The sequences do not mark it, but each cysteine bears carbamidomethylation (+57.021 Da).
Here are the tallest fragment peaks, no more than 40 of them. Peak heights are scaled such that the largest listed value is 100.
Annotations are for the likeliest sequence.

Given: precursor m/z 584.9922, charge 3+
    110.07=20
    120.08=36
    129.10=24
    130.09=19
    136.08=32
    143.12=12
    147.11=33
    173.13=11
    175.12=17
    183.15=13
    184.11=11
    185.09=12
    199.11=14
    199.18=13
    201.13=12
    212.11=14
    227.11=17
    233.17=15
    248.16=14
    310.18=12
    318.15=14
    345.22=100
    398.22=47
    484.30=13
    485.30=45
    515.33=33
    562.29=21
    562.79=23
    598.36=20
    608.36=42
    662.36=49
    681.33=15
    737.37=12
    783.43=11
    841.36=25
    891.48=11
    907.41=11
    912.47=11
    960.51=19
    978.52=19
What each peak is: 147.11 y1+ +K | 248.16 y2+ +T | 345.22 y3+ +P | 515.33 y5+ +GI | 662.36 y6+ +M(ox) | 398.22 b3+ +IFH | 608.36 b5+ +PI | 891.48 b8+ +PEG | 978.52 b9+ +S | 129.10 y1-H2O+ | 130.09 y1-NH3+ | 598.36 y6-CH4SO+ | 960.51 b9-H2O+ | 233.17 a2+ | 173.13 internal SI-CO | 199.11 internal PT | 201.13 internal SI | 227.11 internal PE | 318.15 internal IM(ox)G | 110.07 immonium H | 120.08 immonium F
Top candidate: IFHPIPEGSIM(ox)GIPTK
Posterior probability: 0.99
Modifications: oxidation on M11 | Molecular formula: C81H129N19O22S | Share of listed intensity explained: 64% | Backbone bonds with an ion: 9 of 15 | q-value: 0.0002 | Protein: Coproporphyrinogen III oxidase (hemG, A0A1D2L3L6) | Location: 94-109 | Precursor neutral mass: 1751.955 Da

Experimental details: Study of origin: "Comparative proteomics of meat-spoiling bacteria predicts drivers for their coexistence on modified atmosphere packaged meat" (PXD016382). Recorded for this sample: material: bacterial cells; medium: meat simulation medium; time: exponential growth phase. The protease used was trypsin. Instrument: Q Exactive HF-X; fragmentation: HCD.